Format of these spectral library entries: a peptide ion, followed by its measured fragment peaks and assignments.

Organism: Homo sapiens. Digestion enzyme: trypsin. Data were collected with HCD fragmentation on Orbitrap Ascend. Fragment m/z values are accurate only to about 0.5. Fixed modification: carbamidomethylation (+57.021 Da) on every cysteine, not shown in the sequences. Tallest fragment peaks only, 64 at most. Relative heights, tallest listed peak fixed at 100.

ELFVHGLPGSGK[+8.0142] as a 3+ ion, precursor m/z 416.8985
mass_to_charge:129.1 | rel:18.9; mass_to_charge:136.0 | rel:17.8; mass_to_charge:137.1 | rel:36.5 | label:y1-H2O; mass_to_charge:143.1 | rel:16.2; mass_to_charge:155.1 | rel:23.6 | label:y1; mass_to_charge:167.1 | rel:9.4; mass_to_charge:173.0 | rel:9.8; mass_to_charge:175.1 | rel:9.4; mass_to_charge:187.1 | rel:12.4; mass_to_charge:193.1 | rel:8.1
mass_to_charge:194.0 | rel:10.1; mass_to_charge:195.1 | rel:18.2 | label:y2-NH3; mass_to_charge:197.1 | rel:63.9; mass_to_charge:209.1 | rel:8.3; mass_to_charge:212.1 | rel:14.4 | label:y2; mass_to_charge:215.2 | rel:26.6; mass_to_charge:220.1 | rel:8.6; mass_to_charge:221.1 | rel:8.8; mass_to_charge:227.0 | rel:28.8; mass_to_charge:237.1 | rel:11.8
mass_to_charge:242.1 | rel:11.8; mass_to_charge:263.6 | rel:38.9; mass_to_charge:268.2 | rel:9.3; mass_to_charge:280.1 | rel:18.0; mass_to_charge:281.0 | rel:16.1; mass_to_charge:290.1 | rel:11.1; mass_to_charge:294.3 | rel:11.2; mass_to_charge:299.1 | rel:27.4 | label:y3; mass_to_charge:308.2 | rel:10.6; mass_to_charge:317.1 | rel:14.3
mass_to_charge:322.2 | rel:10.5; mass_to_charge:338.2 | rel:8.8 | label:y4-H2O; mass_to_charge:346.9 | rel:11.5; mass_to_charge:356.2 | rel:46.1 | label:y4; mass_to_charge:372.2 | rel:10.4; mass_to_charge:375.4 | rel:8.0; mass_to_charge:379.2 | rel:13.4; mass_to_charge:380.7 | rel:83.9 | label:y8^2; mass_to_charge:384.2 | rel:26.1; mass_to_charge:385.7 | rel:8.2
mass_to_charge:399.1 | rel:8.0 | label:b7^2; mass_to_charge:412.4 | rel:9.1; mass_to_charge:430.2 | rel:19.3 | label:y9^2; mass_to_charge:434.1 | rel:7.8; mass_to_charge:435.2 | rel:24.9 | label:y5-H2O; mass_to_charge:441.2 | rel:15.7; mass_to_charge:452.2 | rel:10.1; mass_to_charge:453.2 | rel:100.0 | label:y5; mass_to_charge:454.4 | rel:9.7 | label:y5 M+1; mass_to_charge:458.6 | rel:8.3
mass_to_charge:486.2 | rel:9.1; mass_to_charge:503.7 | rel:18.4 | label:y10^2; mass_to_charge:526.3 | rel:19.8; mass_to_charge:535.3 | rel:11.7; mass_to_charge:554.4 | rel:8.5; mass_to_charge:566.3 | rel:10.5 | label:y6; mass_to_charge:580.3 | rel:10.3; mass_to_charge:587.3 | rel:10.3; mass_to_charge:608.4 | rel:17.9 | label:b5-H2O; mass_to_charge:612.4 | rel:12.2
mass_to_charge:623.4 | rel:32.9 | label:y7; mass_to_charge:662.5 | rel:8.3; mass_to_charge:665.3 | rel:50.1 | label:b6-H2O; mass_to_charge:760.4 | rel:17.5 | label:y8
Assignment confidence: 99%

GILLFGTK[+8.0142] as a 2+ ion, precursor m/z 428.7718
mass_to_charge:110.1 | rel:11.6; mass_to_charge:120.1 | rel:67.0 | label:imm F; mass_to_charge:129.1 | rel:9.5; mass_to_charge:130.2 | rel:7.1; mass_to_charge:137.1 | rel:17.9 | label:y1-H2O; mass_to_charge:143.1 | rel:100.0 | label:a2; mass_to_charge:147.1 | rel:7.2; mass_to_charge:155.1 | rel:12.7 | label:y1; mass_to_charge:167.1 | rel:7.3; mass_to_charge:171.1 | rel:10.6 | label:b2
mass_to_charge:177.1 | rel:7.2; mass_to_charge:185.2 | rel:9.5; mass_to_charge:199.1 | rel:38.8; mass_to_charge:207.1 | rel:8.3; mass_to_charge:217.1 | rel:6.1; mass_to_charge:221.1 | rel:6.6; mass_to_charge:227.1 | rel:11.6; mass_to_charge:233.2 | rel:11.9; mass_to_charge:234.2 | rel:19.2; mass_to_charge:235.1 | rel:8.3
mass_to_charge:238.1 | rel:16.1 | label:y2-H2O; mass_to_charge:249.1 | rel:5.9; mass_to_charge:251.2 | rel:6.1; mass_to_charge:256.1 | rel:12.7 | label:y2 or a3; mass_to_charge:261.1 | rel:7.5; mass_to_charge:268.1 | rel:7.6; mass_to_charge:284.2 | rel:9.0 | label:b3; mass_to_charge:288.1 | rel:8.0; mass_to_charge:299.1 | rel:13.3; mass_to_charge:306.1 | rel:6.1
mass_to_charge:313.2 | rel:29.4 | label:y3; mass_to_charge:341.0 | rel:10.2; mass_to_charge:347.4 | rel:9.4; mass_to_charge:348.1 | rel:11.3; mass_to_charge:354.1 | rel:9.4; mass_to_charge:359.0 | rel:17.7; mass_to_charge:411.2 | rel:6.3; mass_to_charge:419.3 | rel:6.7; mass_to_charge:442.2 | rel:9.6 | label:y4-H2O; mass_to_charge:444.3 | rel:29.9
mass_to_charge:445.2 | rel:5.8; mass_to_charge:454.3 | rel:8.4; mass_to_charge:455.5 | rel:9.6; mass_to_charge:460.3 | rel:62.7 | label:y4; mass_to_charge:461.2 | rel:7.4 | label:y4 M+1; mass_to_charge:467.3 | rel:7.5; mass_to_charge:482.3 | rel:9.8; mass_to_charge:501.2 | rel:8.5; mass_to_charge:525.3 | rel:6.6; mass_to_charge:529.5 | rel:11.4
mass_to_charge:555.3 | rel:6.3 | label:y5-H2O; mass_to_charge:557.4 | rel:11.6; mass_to_charge:573.4 | rel:44.5 | label:y5; mass_to_charge:575.3 | rel:30.5; mass_to_charge:586.3 | rel:8.2; mass_to_charge:596.3 | rel:8.4; mass_to_charge:597.3 | rel:70.7; mass_to_charge:608.5 | rel:7.9; mass_to_charge:614.3 | rel:13.4; mass_to_charge:615.4 | rel:21.1
mass_to_charge:686.5 | rel:86.1 | label:y6; mass_to_charge:688.3 | rel:7.1; mass_to_charge:710.4 | rel:7.4; mass_to_charge:785.6 | rel:6.2
Assignment confidence: 99%

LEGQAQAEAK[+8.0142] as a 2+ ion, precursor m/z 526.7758
mass_to_charge:129.1 | rel:3.4; mass_to_charge:137.1 | rel:5.8 | label:y1-H2O; mass_to_charge:143.0 | rel:2.4; mass_to_charge:155.1 | rel:5.3 | label:y1; mass_to_charge:169.1 | rel:3.6; mass_to_charge:186.1 | rel:5.3; mass_to_charge:197.1 | rel:3.0; mass_to_charge:200.1 | rel:3.8; mass_to_charge:215.1 | rel:48.0 | label:a2; mass_to_charge:226.2 | rel:8.0 | label:y2
mass_to_charge:243.1 | rel:26.3 | label:b2; mass_to_charge:297.1 | rel:6.6; mass_to_charge:300.1 | rel:2.5 | label:b3; mass_to_charge:317.1 | rel:4.7; mass_to_charge:323.0 | rel:2.7; mass_to_charge:331.9 | rel:3.2; mass_to_charge:337.2 | rel:2.8 | label:y3-H2O; mass_to_charge:355.0 | rel:5.6; mass_to_charge:368.1 | rel:4.2; mass_to_charge:400.2 | rel:3.0 | label:a4
mass_to_charge:413.1 | rel:2.7; mass_to_charge:426.2 | rel:15.1 | label:y4; mass_to_charge:428.1 | rel:4.0 | label:b4; mass_to_charge:439.2 | rel:3.1; mass_to_charge:440.0 | rel:3.0; mass_to_charge:451.5 | rel:2.4; mass_to_charge:456.2 | rel:4.6; mass_to_charge:471.2 | rel:2.7; mass_to_charge:474.3 | rel:5.1; mass_to_charge:475.2 | rel:2.9
mass_to_charge:482.3 | rel:2.5 | label:b5-NH3; mass_to_charge:487.1 | rel:2.4; mass_to_charge:496.2 | rel:3.1; mass_to_charge:497.6 | rel:2.3; mass_to_charge:504.4 | rel:2.5; mass_to_charge:509.0 | rel:8.2; mass_to_charge:517.8 | rel:6.7; mass_to_charge:536.4 | rel:3.1 | label:y5-H2O; mass_to_charge:537.2 | rel:3.5; mass_to_charge:537.9 | rel:2.7
mass_to_charge:547.0 | rel:2.3; mass_to_charge:554.3 | rel:9.7 | label:y5; mass_to_charge:567.2 | rel:4.7; mass_to_charge:568.5 | rel:2.7; mass_to_charge:585.3 | rel:3.6; mass_to_charge:609.4 | rel:5.9; mass_to_charge:625.4 | rel:35.7 | label:y6; mass_to_charge:626.4 | rel:5.8 | label:y6 M+1; mass_to_charge:627.7 | rel:2.3; mass_to_charge:632.4 | rel:2.8
mass_to_charge:656.4 | rel:3.4; mass_to_charge:658.7 | rel:4.3; mass_to_charge:690.1 | rel:2.4; mass_to_charge:736.5 | rel:3.9 | label:y7-NH3; mass_to_charge:753.5 | rel:4.5 | label:y7; mass_to_charge:754.3 | rel:2.3 | label:y7 M+1; mass_to_charge:793.4 | rel:2.9 | label:y8-NH3; mass_to_charge:794.4 | rel:2.4; mass_to_charge:809.7 | rel:4.4; mass_to_charge:810.5 | rel:100.0 | label:y8
mass_to_charge:811.2 | rel:4.0; mass_to_charge:921.5 | rel:4.3 | label:y9-H2O; mass_to_charge:922.4 | rel:2.4; mass_to_charge:939.5 | rel:27.1 | label:y9
Assignment confidence: 99%

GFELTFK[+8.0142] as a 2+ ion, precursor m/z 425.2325
mass_to_charge:110.1 | rel:2.7; mass_to_charge:120.1 | rel:100.0 | label:imm F; mass_to_charge:132.0 | rel:1.0; mass_to_charge:136.1 | rel:2.4; mass_to_charge:137.2 | rel:16.7 | label:y1-H2O; mass_to_charge:155.1 | rel:19.5 | label:y1; mass_to_charge:169.2 | rel:1.4; mass_to_charge:170.0 | rel:2.6; mass_to_charge:177.1 | rel:85.3 | label:a2; mass_to_charge:178.0 | rel:2.5
mass_to_charge:185.1 | rel:2.6; mass_to_charge:197.2 | rel:3.5; mass_to_charge:205.0 | rel:9.1 | label:b2; mass_to_charge:215.2 | rel:5.6; mass_to_charge:221.1 | rel:5.7; mass_to_charge:225.1 | rel:2.7; mass_to_charge:231.2 | rel:1.0; mass_to_charge:243.1 | rel:3.4; mass_to_charge:249.0 | rel:5.5; mass_to_charge:258.4 | rel:1.1
mass_to_charge:277.1 | rel:2.8; mass_to_charge:280.1 | rel:1.1; mass_to_charge:284.2 | rel:5.9 | label:y2-H2O; mass_to_charge:301.1 | rel:1.1; mass_to_charge:302.2 | rel:24.3 | label:y2; mass_to_charge:308.1 | rel:3.8; mass_to_charge:317.1 | rel:1.1; mass_to_charge:326.2 | rel:10.8; mass_to_charge:334.0 | rel:2.8 | label:b3; mass_to_charge:344.2 | rel:5.6
mass_to_charge:372.2 | rel:1.1; mass_to_charge:385.2 | rel:2.8 | label:y3-H2O; mass_to_charge:396.8 | rel:1.3; mass_to_charge:403.2 | rel:23.1 | label:y3; mass_to_charge:413.3 | rel:1.7; mass_to_charge:445.2 | rel:2.2; mass_to_charge:449.1 | rel:1.1; mass_to_charge:455.2 | rel:1.2; mass_to_charge:459.4 | rel:2.7; mass_to_charge:463.2 | rel:1.3
mass_to_charge:464.4 | rel:1.3; mass_to_charge:469.3 | rel:1.4; mass_to_charge:470.3 | rel:2.0; mass_to_charge:473.2 | rel:1.9; mass_to_charge:498.3 | rel:3.8 | label:y4-H2O; mass_to_charge:516.4 | rel:22.3 | label:y4; mass_to_charge:609.4 | rel:3.0; mass_to_charge:627.4 | rel:21.2 | label:y5-H2O; mass_to_charge:633.4 | rel:2.7; mass_to_charge:645.4 | rel:52.7 | label:y5
mass_to_charge:646.5 | rel:2.6 | label:y5 M+1; mass_to_charge:780.5 | rel:1.8
Assignment confidence: 99%

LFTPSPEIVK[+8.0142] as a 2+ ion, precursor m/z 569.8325
mass_to_charge:120.1 | rel:40.1 | label:imm F; mass_to_charge:136.0 | rel:5.9; mass_to_charge:137.1 | rel:9.0 | label:y1-H2O; mass_to_charge:143.2 | rel:6.1; mass_to_charge:155.1 | rel:9.6 | label:y1; mass_to_charge:157.1 | rel:4.7; mass_to_charge:181.1 | rel:5.0; mass_to_charge:185.1 | rel:9.2; mass_to_charge:199.0 | rel:7.3; mass_to_charge:214.0 | rel:3.9
mass_to_charge:215.1 | rel:4.0; mass_to_charge:221.3 | rel:3.9; mass_to_charge:227.0 | rel:7.7; mass_to_charge:233.2 | rel:65.0 | label:a2; mass_to_charge:234.0 | rel:5.0; mass_to_charge:249.1 | rel:11.6; mass_to_charge:254.2 | rel:6.4 | label:y2; mass_to_charge:261.1 | rel:42.4 | label:b2; mass_to_charge:296.1 | rel:3.7; mass_to_charge:331.6 | rel:6.6
mass_to_charge:340.3 | rel:17.9; mass_to_charge:362.2 | rel:12.7 | label:b3; mass_to_charge:364.9 | rel:3.7; mass_to_charge:367.3 | rel:9.4 | label:y3; mass_to_charge:380.0 | rel:4.4; mass_to_charge:389.2 | rel:39.7 | label:y7^2; mass_to_charge:393.2 | rel:3.7; mass_to_charge:396.3 | rel:4.8; mass_to_charge:409.2 | rel:10.2; mass_to_charge:411.2 | rel:9.9
mass_to_charge:430.8 | rel:32.9 | label:y8-H2O^2; mass_to_charge:435.5 | rel:4.4; mass_to_charge:439.2 | rel:8.4; mass_to_charge:439.8 | rel:13.1 | label:y8^2; mass_to_charge:444.6 | rel:5.5; mass_to_charge:495.5 | rel:5.4; mass_to_charge:496.3 | rel:6.7 | label:y4; mass_to_charge:501.2 | rel:5.8; mass_to_charge:504.3 | rel:19.5 | label:y9-H2O^2; mass_to_charge:512.2 | rel:7.3
mass_to_charge:524.3 | rel:10.8; mass_to_charge:560.8 | rel:13.8 | label:precursor-H2O^2; mass_to_charge:593.4 | rel:41.0 | label:y5; mass_to_charge:595.5 | rel:4.5; mass_to_charge:607.3 | rel:6.3; mass_to_charge:623.4 | rel:16.0; mass_to_charge:625.4 | rel:6.7 | label:b6-H2O; mass_to_charge:661.1 | rel:4.3; mass_to_charge:662.5 | rel:4.3; mass_to_charge:680.5 | rel:30.0 | label:y6
mass_to_charge:690.3 | rel:3.9; mass_to_charge:706.4 | rel:6.6; mass_to_charge:741.7 | rel:4.6; mass_to_charge:754.4 | rel:3.8 | label:b7-H2O; mass_to_charge:759.5 | rel:7.2 | label:y7-H2O; mass_to_charge:777.5 | rel:100.0 | label:y7; mass_to_charge:778.3 | rel:6.3 | label:y7 M+1; mass_to_charge:834.5 | rel:4.1; mass_to_charge:838.4 | rel:4.3; mass_to_charge:860.6 | rel:4.8 | label:y8-H2O
mass_to_charge:878.5 | rel:65.5 | label:y8; mass_to_charge:888.5 | rel:7.3; mass_to_charge:1007.7 | rel:3.8; mass_to_charge:1025.6 | rel:8.0 | label:y9
Assignment confidence: 99%